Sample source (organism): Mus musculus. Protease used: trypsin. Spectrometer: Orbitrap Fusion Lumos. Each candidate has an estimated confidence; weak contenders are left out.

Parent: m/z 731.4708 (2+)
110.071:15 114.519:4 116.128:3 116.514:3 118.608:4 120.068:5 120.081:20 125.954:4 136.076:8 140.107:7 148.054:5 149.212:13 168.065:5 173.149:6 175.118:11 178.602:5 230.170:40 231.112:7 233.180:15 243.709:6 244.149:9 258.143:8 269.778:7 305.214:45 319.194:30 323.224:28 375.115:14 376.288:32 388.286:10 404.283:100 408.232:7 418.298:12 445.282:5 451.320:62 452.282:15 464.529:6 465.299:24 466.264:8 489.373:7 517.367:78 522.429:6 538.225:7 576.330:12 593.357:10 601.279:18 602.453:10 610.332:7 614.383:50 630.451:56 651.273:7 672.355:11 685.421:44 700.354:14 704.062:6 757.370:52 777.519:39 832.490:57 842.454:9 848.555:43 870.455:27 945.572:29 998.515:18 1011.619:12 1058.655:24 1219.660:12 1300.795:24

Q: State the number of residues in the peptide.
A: Number of residues: 7.

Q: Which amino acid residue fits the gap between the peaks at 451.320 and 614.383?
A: Measured gap 163.063 versus residue mass 163.063: a match to tyrosine (Y).

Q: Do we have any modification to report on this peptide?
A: Yes. Modification list: a TMTpro tag on the N-terminus and a TMTpro tag on K7.

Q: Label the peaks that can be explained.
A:
* 120.08 = F immonium
* 136.08 = Y immonium
* 305.21 = cleaved tag
* 376.29 = a1
* 404.28 = b1
* 408.23 = y4-NH3++
* 445.28 = LIFA internal
* 451.32 = y1
* 489.37 = a2
* 517.37 = b2
* 602.45 = a3
* 614.38 = y2
* 630.45 = b3
* 685.42 = y3
* 777.52 = b4
* 832.49 = y4
* 848.56 = b5
* 945.57 = y5
* 1011.62 = b6
* 1058.66 = y6

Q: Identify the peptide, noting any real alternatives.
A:
1) (+304.21)-VLIFAYK(+304.21): 99%